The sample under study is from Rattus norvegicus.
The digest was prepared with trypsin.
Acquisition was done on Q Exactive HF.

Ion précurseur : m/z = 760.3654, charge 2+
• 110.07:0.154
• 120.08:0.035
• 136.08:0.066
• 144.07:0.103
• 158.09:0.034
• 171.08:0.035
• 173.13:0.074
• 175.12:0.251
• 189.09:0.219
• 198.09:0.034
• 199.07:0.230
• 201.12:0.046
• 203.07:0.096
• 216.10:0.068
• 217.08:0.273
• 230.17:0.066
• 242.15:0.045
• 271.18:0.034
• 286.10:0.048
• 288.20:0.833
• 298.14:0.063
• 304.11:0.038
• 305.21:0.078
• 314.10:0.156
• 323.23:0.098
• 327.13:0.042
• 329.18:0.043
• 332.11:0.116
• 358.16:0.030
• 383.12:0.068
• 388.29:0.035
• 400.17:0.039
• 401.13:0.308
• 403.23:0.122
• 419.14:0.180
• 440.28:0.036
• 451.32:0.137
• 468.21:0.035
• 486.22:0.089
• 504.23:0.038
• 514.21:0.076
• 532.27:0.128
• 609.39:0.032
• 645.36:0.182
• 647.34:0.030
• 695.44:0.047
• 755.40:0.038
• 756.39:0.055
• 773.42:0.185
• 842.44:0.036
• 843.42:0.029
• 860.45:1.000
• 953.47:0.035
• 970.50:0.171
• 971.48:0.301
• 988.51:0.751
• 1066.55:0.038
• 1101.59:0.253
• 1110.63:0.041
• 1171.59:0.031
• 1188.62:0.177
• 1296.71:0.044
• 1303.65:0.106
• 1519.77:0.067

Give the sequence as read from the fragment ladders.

For the precursor at m/z 760.3654 in charge state 2+, the neutral mass is 1518.716 Da.

y ions read from the C-terminal end; the starting point is water plus a proton (19.018):
y1 175.12: +156.10 = R
y2 288.20: +113.08 = L/I
y3 403.23: +115.03 = D
y4 532.27: +129.04 = E
y5 645.36: +113.09 = L/I
y6 773.42: +128.06 = Q
y7 860.45: +87.03 = S
y8 988.51: +128.06 = Q
y9 1101.59: +113.08 = L/I
y10 1188.62: +87.03 = S
y11 1303.65: +115.03 = D
MH+ exceeds the last y ion by 216.07, corresponding to a gap, perhaps D + T, or E + S

Reading the b ions from the N-terminus, with a proton (1.007) as the start:
b2 217.08: +216.07 = a gap, perhaps D + T, or E + S
b3 332.11: +115.03 = D
b4 419.14: +87.03 = S

These steps get as far as (216.07 Da)DSLQSQLEDLR, leaving the gaps open. I and L are not distinguished.

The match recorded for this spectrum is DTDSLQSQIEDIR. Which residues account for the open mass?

DT weighs 216.075, for the gap of 216.07.
Whole peptide: calculated 1518.716 Da, measured 1518.716.

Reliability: confident, 99%
Assignments:
- y1-NH3, 158.09
- internal SL-CO, 173.13
- y1, 175.12
- a2, 189.09
- internal QS-H2O, 198.09
- b2-H2O, 199.07
- internal SL, 201.12
- internal DS, 203.07
- internal QS, 216.10
- b2, 217.08
- internal LQ, 242.15
- y2-NH3, 271.18
- y2, 288.20
- a3, 304.11
- b3-H2O, 314.10
- internal SLQ, 329.18
- b3, 332.11
- internal IED, 358.16
- b4-H2O, 401.13
- y3, 403.23
- b4, 419.14
- internal QIED, 486.22
- b5-H2O, 514.21
- y4, 532.27
- y5, 645.36
- y6-H2O, 755.40
- y6-NH3, 756.39
- y6, 773.42
- y7-H2O, 842.44
- y7-NH3, 843.42
- y7, 860.45
- y8-H2O, 970.50
- y8-NH3, 971.48
- y8, 988.51
- y9, 1101.59
- y10-NH3, 1171.59
- y10, 1188.62
- y11, 1303.65